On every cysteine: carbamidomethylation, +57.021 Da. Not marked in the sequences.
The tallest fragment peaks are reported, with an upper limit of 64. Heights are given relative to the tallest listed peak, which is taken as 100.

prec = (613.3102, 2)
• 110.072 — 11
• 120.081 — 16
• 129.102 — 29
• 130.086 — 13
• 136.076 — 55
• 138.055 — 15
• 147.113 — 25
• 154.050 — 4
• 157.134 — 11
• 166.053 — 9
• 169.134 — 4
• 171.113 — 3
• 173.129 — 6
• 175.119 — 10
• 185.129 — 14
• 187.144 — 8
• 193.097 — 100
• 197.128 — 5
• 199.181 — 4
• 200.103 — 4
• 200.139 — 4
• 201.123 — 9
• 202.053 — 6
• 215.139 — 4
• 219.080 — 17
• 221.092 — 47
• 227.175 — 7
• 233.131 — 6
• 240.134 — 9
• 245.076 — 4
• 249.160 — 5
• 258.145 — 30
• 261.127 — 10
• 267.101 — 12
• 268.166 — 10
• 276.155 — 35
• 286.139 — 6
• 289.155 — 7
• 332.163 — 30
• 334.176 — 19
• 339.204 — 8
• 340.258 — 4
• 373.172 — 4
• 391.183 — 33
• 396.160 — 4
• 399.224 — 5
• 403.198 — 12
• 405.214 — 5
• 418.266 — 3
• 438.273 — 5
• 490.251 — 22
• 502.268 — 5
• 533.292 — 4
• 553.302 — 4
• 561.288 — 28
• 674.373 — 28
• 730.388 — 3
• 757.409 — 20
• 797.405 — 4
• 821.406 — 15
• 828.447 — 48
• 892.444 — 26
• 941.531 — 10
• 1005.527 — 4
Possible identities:
- GYIAM[Oxidation]LAVDEK - 0.99
Molecular formula: C54H88N12O18S; Theoretical neutral mass: 1224.6060 Da; Precursor mass error: -0.1 ppm; Backbone bonds with an ion: 9 of 10
Peak annotations: y1-H2O 129.102 | y1-NH3 130.086 | imm. Y 136.076 | y1 147.113 | IA-CO internal 157.134 | AV internal 171.113 | IA internal 185.129 | a2 193.097 | AM[Oxidation] internal 219.080 | b2 221.092 | M[Oxidation]L-CO internal 233.131 | DE internal 245.076 | y2-H2O 258.145 | M[Oxidation]L internal 261.127 | y2 276.155 | AVD internal 286.139 | IAM[Oxidation] internal 332.163 | b3 334.176 | y3-H2O 373.172 | y3 391.183 | LAVD internal 399.224 | AM[Oxidation]LA internal 403.198 | b4 405.214 | y4 490.251 | y5 561.288 | y6 674.373 | y7-CH4SO 757.409 | y7 821.406 | y8-CH4SO 828.447 | y8 892.444 | y9-CH4SO 941.531 | y9 1005.527

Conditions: The study's record names Spodoptera frugiperda and Trichoplusia ni. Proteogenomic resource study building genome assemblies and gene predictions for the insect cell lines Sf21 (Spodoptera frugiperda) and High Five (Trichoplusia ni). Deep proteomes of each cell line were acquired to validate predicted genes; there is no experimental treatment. The sample: strain: Sf21; material: cells; extract: tryptic peptides, high pH reversed-phase prefractionated; method: MaxQuant Andromeda peak list, HCD FTMS. Enzyme: trypsin. Fragment peaks have been charge-reduced to 1+ wherever their charge could be determined.